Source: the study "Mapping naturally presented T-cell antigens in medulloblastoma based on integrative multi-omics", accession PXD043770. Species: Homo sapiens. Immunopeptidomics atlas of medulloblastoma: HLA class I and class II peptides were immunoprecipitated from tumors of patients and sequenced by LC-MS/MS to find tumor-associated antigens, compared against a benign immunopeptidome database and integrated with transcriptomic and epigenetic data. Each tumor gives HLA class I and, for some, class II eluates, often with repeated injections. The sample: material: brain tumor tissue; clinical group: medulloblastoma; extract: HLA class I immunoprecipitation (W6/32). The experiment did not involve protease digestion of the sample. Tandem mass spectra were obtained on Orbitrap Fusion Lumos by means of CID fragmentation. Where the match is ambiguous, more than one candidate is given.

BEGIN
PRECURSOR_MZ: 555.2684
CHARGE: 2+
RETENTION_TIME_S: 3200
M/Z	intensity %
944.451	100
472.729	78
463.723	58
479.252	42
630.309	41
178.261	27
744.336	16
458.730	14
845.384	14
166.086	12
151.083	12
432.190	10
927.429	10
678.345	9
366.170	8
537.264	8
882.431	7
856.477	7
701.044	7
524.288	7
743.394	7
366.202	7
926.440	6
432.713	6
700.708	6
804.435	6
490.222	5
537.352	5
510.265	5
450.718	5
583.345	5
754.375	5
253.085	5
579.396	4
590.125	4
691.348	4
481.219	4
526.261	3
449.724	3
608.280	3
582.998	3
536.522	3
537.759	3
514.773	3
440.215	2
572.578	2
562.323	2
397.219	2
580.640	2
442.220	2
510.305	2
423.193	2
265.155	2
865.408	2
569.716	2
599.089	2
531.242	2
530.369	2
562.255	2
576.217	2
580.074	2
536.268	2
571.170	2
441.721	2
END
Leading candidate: VAM[Oxidation]NPTNTVF - probable
PTMs: oxidation on M3; Elemental formula: C48H76N12O16S; Theoretical neutral mass: 1108.5223 Da; Share of listed intensity explained: 29%; Backbone bonds with an ion: 4 of 9; Source protein: Heat shock cognate 71 kDa protein (HSPA8, P11142); Position in protein: 59-68; Taxon: Homo sapiens
Annotated peaks: [(166.09, "y1"), (265.16, "y2"), (366.20, "y3"), (432.19, "b4"), (678.35, "y6"), (744.34, "b7"), (845.38, "b8"), (926.44, "b9-H2O"), (927.43, "b9-NH3"), (944.45, "b9")]